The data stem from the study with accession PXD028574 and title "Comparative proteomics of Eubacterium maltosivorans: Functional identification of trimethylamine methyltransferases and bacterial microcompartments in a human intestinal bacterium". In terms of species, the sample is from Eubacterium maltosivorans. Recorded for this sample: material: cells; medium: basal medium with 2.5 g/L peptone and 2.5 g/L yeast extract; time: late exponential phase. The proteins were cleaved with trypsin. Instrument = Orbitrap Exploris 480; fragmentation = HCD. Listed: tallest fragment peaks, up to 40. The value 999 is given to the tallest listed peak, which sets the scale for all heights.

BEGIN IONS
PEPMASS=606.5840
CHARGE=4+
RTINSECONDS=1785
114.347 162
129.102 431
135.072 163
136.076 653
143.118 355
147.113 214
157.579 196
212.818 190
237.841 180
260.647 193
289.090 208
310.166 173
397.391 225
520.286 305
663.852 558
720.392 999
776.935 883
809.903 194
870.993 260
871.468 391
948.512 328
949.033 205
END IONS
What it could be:
* GLTEKGDAVLIQRPVYYPFTR, probability 90%
Elemental formula: C112H175N29O31
Calculated mass: 2422.3009 Da
Share of listed intensity explained: 56%
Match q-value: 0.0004
From protein: cysteine-S-conjugate beta-lyase (CPZ25_018570, A0A4P9CER8)
Protein positions: 106-126
Taxon: Eubacterium maltosivorans
Peak identities: 520.286 = y4, 260.647 = y4(2+), 663.852 = y10(2+), 720.392 = y11(2+), 776.935 = y12(2+), 870.993 = b16(2+), 143.118 = a2, 136.076 = Imm-Y